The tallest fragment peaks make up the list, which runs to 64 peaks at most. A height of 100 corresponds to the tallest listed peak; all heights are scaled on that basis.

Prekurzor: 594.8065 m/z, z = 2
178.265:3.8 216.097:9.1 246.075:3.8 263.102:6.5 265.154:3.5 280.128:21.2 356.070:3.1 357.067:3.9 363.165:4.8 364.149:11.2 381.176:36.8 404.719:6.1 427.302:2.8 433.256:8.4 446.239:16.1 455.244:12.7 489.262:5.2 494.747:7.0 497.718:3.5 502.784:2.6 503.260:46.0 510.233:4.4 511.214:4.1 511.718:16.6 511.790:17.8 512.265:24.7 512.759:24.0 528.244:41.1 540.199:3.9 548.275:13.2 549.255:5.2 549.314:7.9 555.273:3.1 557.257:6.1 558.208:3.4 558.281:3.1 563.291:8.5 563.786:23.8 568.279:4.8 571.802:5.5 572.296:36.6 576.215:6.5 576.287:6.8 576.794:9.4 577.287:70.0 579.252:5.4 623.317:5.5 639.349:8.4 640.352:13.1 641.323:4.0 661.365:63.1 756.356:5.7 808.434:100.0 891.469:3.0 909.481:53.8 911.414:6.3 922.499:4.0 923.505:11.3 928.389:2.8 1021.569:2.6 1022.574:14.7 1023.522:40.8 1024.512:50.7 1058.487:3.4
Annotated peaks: 280.128 [y2], 381.176 [y3], 528.244 [y4], 641.323 [y5], 756.356 [y6], 433.256 [b3], 661.365 [b5], 808.434 [b6], 404.719 [b6(2+)], 909.481 [b7], 455.244 [b7(2+)], 1023.522 [b8], 512.265 [b8(2+)], 263.102 [y2-NH3], 363.165 [y3-H2O], 364.149 [y3-NH3], 510.233 [y4-H2O], 511.214 [y4-NH3], 623.317 [y5-H2O], 891.469 [b7-H2O], 446.239 [b7-H2O(2+)], 503.260 [b8-H2O(2+)], 216.097 [TN internal]
Sequences that fit: {"RYLDLFTNF": 0.99}
Formula: C57H81N13O15 | Precursor error: +0.8 ppm | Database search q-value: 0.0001 | Source protein: ER lumen protein-retaining receptor 3 (KDELR3, O43731) | Residues: 47-55 | Organism: Homo sapiens | Observed mass: 1187.598 Da | Order not shown by the fragments: R1-L3

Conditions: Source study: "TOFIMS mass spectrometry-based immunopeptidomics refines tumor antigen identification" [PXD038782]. The sample comes from Homo sapiens. Conditions of this sample: extract: HLA ligand immunoaffinity purification; method: Orbitrap Fusion Lumos DDA. Sample preparation did not include digestion with a protease. MS/MS fragmentation: CID.